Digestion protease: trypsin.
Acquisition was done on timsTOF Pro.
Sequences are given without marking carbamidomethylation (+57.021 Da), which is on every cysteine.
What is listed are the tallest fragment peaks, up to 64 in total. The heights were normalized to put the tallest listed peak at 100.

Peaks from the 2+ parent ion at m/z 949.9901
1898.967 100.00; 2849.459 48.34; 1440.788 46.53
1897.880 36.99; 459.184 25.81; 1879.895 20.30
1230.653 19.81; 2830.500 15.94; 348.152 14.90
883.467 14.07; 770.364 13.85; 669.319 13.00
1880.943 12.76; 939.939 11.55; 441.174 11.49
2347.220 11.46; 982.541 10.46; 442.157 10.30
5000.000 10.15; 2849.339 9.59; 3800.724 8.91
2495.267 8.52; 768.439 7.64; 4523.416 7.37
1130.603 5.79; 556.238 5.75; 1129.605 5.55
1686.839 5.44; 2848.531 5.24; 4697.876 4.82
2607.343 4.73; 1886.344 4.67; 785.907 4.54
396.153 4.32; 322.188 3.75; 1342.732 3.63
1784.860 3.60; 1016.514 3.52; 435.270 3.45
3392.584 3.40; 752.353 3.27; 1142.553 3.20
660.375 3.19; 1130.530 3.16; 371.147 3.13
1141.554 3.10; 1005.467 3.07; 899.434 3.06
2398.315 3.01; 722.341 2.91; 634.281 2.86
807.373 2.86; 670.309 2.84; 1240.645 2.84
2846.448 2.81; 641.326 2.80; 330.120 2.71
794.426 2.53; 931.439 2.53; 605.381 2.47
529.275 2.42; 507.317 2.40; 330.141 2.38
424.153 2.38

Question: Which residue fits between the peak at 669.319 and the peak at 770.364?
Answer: Observed difference: 101.045. Matching residue: threonine (T). Residue mass: 101.048.

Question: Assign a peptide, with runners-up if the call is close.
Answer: TGDGQPITFVDYVAIFR
Reliability: secure, 99%

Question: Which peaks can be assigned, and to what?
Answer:
mz,ion
1898.967,precursor
1440.788,y12
459.184,b5
1230.653,y10
883.467,y7
770.364,b8
669.319,b7
441.174,b5-18
982.541,y8
442.157,b5-17
768.439,y6
1130.603,y9 13C
556.238,b6
1129.605,y9
322.188,y2
1016.514,b10
435.270,y3
752.353,b8-18
899.434,b9-18
641.326,a7
605.381,y5

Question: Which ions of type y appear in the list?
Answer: y2, y3, y5, y6, y7, y8, y9, y10 and y12.

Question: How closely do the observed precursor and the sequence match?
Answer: The error is +4.3 ppm, given a calculated m/z of 949.9860.

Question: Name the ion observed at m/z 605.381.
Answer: You are looking at y5 at m/z 605.381, which corresponds to the last 5 residues (VAIFR), charge 1+.